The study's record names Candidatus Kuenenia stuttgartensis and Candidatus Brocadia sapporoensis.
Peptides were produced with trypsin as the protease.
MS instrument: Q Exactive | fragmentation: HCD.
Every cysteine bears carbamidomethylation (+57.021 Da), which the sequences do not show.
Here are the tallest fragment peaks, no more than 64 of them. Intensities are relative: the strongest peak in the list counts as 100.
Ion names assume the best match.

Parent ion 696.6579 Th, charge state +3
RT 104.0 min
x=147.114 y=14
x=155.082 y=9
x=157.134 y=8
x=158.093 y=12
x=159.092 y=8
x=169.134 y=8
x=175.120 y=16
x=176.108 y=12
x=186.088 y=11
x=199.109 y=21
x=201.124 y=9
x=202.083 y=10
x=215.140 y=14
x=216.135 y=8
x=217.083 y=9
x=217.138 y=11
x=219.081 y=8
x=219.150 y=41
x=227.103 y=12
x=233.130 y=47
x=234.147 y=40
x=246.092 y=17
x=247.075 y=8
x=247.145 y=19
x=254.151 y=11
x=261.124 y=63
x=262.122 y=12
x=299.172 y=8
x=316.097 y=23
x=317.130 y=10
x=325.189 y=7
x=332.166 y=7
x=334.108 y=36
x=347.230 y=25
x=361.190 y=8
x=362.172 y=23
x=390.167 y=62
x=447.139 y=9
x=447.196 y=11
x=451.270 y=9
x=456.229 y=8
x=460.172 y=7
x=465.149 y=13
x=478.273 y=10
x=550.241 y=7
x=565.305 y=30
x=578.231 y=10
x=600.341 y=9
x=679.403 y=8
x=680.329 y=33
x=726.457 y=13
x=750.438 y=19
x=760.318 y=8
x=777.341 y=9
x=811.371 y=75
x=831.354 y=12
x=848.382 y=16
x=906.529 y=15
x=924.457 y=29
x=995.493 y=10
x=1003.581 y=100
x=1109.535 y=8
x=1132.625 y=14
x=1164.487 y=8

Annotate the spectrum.
147.114 [y1 +K], 234.147 [y2 +S], 347.230 [y3 +I], 478.273 [y4 +M], 565.305 [y5 +S], 680.329 [y6 +D], 811.371 [y7 +M], 924.457 [y8 +I], 995.493 [y9 +A], 1109.535 [y10 +N], 247.145 [b2 +VF], 361.190 [b3 +N], 777.341 [b7], 848.382 [b8 +A], 216.135 [y2-H2O], 760.318 [b7-NH3], 831.354 [b8-NH3], 219.150 [a2], 299.172 [internal-NAI], 316.097 [internal-MDS-H2O], 317.130 [internal-AMN], 332.166 [internal-SMI], 334.108 [internal-MDS], 447.196 [internal-IMDS], 460.172 [internal-NSEE], 465.149 [internal-MDSM]

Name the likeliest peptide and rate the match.
VFNSEEAAMNAIMDSMISK (secure, 99%)

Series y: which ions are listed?
y1, y2, y3, y4, y5, y6, y7, y8, y9 and y10.

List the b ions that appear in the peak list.
b2, b3, b7 and b8.

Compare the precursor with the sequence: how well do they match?
We calculate m/z 696.6531, so the error is +6.9 ppm.